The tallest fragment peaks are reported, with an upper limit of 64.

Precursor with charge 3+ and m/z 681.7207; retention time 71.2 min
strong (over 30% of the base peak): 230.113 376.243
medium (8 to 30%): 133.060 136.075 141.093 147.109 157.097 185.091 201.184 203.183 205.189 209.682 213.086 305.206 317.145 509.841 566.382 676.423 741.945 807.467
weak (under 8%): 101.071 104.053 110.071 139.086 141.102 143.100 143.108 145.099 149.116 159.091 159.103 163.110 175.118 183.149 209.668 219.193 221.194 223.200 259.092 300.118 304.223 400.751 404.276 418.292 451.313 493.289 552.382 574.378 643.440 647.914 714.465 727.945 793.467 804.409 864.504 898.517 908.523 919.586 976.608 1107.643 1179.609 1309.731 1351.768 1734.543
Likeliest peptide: [+304.2054]-APIK[+304.2054]LYGMMLSPN - high
Modified residues: an iTRAQ 8-plex tag on the N-terminus and an iTRAQ 8-plex tag on K4; Theoretical neutral mass: 2042.1518 Da; Share of listed intensity explained: 60%; Bonds covered: 10 of 12; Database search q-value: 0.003; From protein: glutathione transferase (CFC21_043828, A0A9R1JWY0); Species: Triticum aestivum
Peaks accounted for: imm. M 104.053, y1+ 133.060, imm. Y 136.075, int(SP-CO) 157.097, int(SP) 185.091, y2-NH3+ 213.086, y2+ 230.113, y3-NH3+ 300.118, y3+ 317.145, b1+ 376.243, b4++ 509.841, b5++ 566.382, int(PIK[+304.2054]) 643.440, b6++ 647.914, b7++ 676.423, b8++ 741.945, b9++ 807.467, b11-H2O++ 898.517, int(PIK[+304.2054]LY) 919.586, int(PIK[+304.2054]LYG) 976.608

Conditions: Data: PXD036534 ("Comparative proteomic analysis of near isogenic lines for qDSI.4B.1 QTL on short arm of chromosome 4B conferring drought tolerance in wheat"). Sample from Triticum aestivum. Sample conditions: strain: near-isogenic line pair qDSI.4B.1-8; material: flag leaf; time: 7 days after anthesis; fraction: 8. Proteins were cut into peptides with trypsin. Spectra from Q Exactive HF.